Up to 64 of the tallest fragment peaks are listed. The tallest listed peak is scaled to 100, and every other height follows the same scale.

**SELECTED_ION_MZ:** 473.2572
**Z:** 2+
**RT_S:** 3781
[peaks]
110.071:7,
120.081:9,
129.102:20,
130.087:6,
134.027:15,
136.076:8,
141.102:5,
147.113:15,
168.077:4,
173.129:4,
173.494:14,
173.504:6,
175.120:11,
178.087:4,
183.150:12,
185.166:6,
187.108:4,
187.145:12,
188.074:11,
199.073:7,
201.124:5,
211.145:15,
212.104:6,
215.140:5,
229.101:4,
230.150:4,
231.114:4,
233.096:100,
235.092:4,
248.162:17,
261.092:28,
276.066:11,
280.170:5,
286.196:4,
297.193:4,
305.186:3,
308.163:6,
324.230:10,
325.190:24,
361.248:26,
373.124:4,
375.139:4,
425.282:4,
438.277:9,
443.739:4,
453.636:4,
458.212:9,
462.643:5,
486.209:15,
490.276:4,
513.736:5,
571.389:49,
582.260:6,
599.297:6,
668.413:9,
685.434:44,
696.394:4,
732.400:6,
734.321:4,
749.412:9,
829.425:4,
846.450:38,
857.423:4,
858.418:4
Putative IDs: {"VC[Carboxymethyl]NPIITK": "near certain, 99%"}
Modified residues: carboxymethylation on C2
Chemical formula: C41H72N10O13S
Monoisotopic mass: 944.5001 Da
Precursor error: -0.3 ppm
From protein: Heat shock cognate 71 kDa protein (HSPA8, P11142)
Neutral mass: 944.500 Da
Order not fixed by the main ion series: P4-I5
Fragment annotation: {"a2": 233.096, "y5": 571.389, "y6": 685.434, "y7": 846.450, "b2": 261.092, "y3": 361.248, "int(NPI)": 325.190, "y1-H2O": 129.102, "y2": 248.162, "int(C[Carboxymethyl]NPI)": 486.209, "y1": 147.113, "int(PI)": 211.145, "int(PI-CO)": 183.150, "int(IT-CO)": 187.145, "int(C[Carboxymethyl]N)": 276.066, "int(PII)": 324.230, "y6-NH3": 668.413, "int(NPII)": 438.277, "y1-NH3": 130.087, "int(NP)": 212.104, "int(IT)": 215.140, "int(PIIT)": 425.282, "b3": 375.139, "y7-NH3": 829.425, "y5 2+": 286.196, "y2-H2O": 230.150, "int(C[Carboxymethyl]NP)": 373.124}

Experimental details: Derived from Homo sapiens. Peptides were produced with trypsin as the protease. The instrument was Orbitrap Fusion.